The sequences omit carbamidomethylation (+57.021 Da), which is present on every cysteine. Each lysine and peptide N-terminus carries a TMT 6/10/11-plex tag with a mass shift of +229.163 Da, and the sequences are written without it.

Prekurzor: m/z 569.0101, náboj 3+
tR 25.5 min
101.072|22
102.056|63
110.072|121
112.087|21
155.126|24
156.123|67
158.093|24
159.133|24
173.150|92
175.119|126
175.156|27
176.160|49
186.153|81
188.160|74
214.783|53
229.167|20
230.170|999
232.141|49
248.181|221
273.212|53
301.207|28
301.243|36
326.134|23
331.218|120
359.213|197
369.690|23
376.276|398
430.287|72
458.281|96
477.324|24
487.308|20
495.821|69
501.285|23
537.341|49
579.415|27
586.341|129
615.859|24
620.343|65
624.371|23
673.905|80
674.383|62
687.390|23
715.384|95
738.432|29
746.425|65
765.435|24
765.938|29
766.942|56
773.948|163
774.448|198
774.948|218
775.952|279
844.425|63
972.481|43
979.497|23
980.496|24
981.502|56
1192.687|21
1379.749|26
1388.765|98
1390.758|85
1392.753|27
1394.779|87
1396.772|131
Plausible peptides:
1. EVQEEQKK: almost certain
Calculated monoisotopic mass: 1704.0026 Da | Mass error: +3.4 ppm | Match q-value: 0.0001 | Observed mass: 1704.008 Da | Stretches of unproven order: none
Peaks accounted for:
101.072: imm(Q)
102.056: imm(E)
230.170: whole tag
331.218: a1+
359.213: b1+
376.276: y1+
430.287: a2+
458.281: b2+
487.308: y4-NH3++
495.821: y4++
586.341: b3+
615.859: y6-NH3++
624.371: y6++
673.905: y7++
687.390: a4+
715.384: b4+
844.425: b5+
972.481: b6+

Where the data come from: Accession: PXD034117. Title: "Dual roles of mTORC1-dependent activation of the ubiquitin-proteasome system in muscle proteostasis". The sample was taken from Mus musculus. The digesting enzyme was trypsin. Mass spectrometer: Q Exactive HF.